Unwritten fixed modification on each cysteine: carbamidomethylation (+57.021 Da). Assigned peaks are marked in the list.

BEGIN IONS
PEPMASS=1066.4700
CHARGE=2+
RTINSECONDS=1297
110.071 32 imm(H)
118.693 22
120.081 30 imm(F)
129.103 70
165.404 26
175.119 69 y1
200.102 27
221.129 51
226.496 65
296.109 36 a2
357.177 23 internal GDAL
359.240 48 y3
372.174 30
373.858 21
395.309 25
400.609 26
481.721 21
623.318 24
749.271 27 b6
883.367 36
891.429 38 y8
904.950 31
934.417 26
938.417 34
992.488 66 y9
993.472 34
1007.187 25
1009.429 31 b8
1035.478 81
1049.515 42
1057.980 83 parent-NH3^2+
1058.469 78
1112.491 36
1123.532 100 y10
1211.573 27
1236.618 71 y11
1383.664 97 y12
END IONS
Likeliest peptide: CYSNSHFLMTTMQGDALR - 0.90
Elemental formula: C89H138N26O29S3; Calculated monoisotopic mass: 2130.9285 Da; Precursor error: -1.4 ppm; Intensity explained: 47%; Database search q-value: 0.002; Organism: Saccharomyces cerevisiae; Order taken from the database: C1-H6, T11-D15, A16-L17

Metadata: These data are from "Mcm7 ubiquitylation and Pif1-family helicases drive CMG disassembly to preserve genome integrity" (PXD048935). The biological material was derived from Saccharomyces cerevisiae. Sample conditions: strain: W303 background; material: cell extract immunoprecipitate; time: mid S-phase; extract: IgG immunoprecipitation, gel lane cut into 40 slices. The proteins underwent trypsin digestion. Which instrument? Orbitrap Exploris 480.